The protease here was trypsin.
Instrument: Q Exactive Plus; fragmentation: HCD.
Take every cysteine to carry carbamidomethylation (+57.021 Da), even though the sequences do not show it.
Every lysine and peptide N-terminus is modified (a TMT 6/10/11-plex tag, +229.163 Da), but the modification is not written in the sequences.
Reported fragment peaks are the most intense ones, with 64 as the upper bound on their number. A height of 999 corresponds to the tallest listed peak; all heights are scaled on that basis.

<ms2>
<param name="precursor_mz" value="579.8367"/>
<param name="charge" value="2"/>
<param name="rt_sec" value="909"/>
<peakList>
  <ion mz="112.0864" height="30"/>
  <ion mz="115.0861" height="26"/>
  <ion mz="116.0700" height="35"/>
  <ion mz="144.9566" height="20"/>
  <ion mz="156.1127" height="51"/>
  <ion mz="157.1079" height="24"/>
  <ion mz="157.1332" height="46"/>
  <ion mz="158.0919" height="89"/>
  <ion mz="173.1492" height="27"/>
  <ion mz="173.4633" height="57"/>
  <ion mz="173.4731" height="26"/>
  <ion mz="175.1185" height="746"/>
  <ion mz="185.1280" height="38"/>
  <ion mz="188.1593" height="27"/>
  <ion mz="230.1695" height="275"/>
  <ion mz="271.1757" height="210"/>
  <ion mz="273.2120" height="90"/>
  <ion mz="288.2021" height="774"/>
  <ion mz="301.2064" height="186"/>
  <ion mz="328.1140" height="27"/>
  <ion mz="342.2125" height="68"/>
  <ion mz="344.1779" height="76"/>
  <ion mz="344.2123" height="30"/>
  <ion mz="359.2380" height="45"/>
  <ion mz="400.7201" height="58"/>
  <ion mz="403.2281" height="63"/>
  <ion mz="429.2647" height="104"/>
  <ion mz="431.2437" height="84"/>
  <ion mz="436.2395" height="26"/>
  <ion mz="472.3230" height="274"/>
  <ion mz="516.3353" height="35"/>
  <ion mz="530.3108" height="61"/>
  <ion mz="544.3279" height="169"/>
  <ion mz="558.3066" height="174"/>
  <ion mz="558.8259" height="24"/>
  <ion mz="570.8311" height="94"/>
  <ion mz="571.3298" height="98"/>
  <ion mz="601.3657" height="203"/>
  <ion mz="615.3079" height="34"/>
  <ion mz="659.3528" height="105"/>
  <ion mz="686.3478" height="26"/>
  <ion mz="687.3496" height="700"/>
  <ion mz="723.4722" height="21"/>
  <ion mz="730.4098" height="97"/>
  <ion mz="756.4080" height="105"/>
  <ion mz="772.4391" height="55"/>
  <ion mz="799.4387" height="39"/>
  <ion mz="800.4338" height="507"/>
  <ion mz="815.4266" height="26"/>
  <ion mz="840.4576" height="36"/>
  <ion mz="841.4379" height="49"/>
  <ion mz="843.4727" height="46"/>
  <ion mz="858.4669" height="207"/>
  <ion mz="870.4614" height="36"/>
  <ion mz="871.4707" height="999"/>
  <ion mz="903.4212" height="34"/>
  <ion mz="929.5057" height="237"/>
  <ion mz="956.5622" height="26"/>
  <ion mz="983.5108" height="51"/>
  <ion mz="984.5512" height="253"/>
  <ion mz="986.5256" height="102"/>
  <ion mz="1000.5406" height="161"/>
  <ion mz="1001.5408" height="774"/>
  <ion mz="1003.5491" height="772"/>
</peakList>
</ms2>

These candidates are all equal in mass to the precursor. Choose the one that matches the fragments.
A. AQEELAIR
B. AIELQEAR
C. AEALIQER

Final answer: A, AQEELAIR. Number of matched b and y ions: 14 for A, 4 for B and 4 for C.

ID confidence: secure, 99%
Peak annotations: R-NH3 immonium 112.09, y1-H2O 157.11, internal LA-CO 157.13, y1-NH3 158.09, y1 175.12, internal LA 185.13, tag ion 230.17, y2-NH3 271.18, a1 273.21, y2 288.20, b1 301.21, y3-NH3 342.21, y3 359.24, b2 429.26, y4 472.32, a3 530.31, b3 558.31, parent-H2O++ 570.83, parent-H2O++ iso1 571.33, y5 601.37, a4 659.35, b4 687.35, y6 730.41, a5 772.44, b5 800.43, y7-H2O 840.46, y7-NH3 841.44, a6 843.47, y7 858.47, b6 871.47, a7 956.56, b7 984.55
Apparently also in the isolation window: NSLPDDIR [z=2] - y3 403.23, b2 431.24, b3 544.33, y5 615.31, b5 756.41, y7 815.43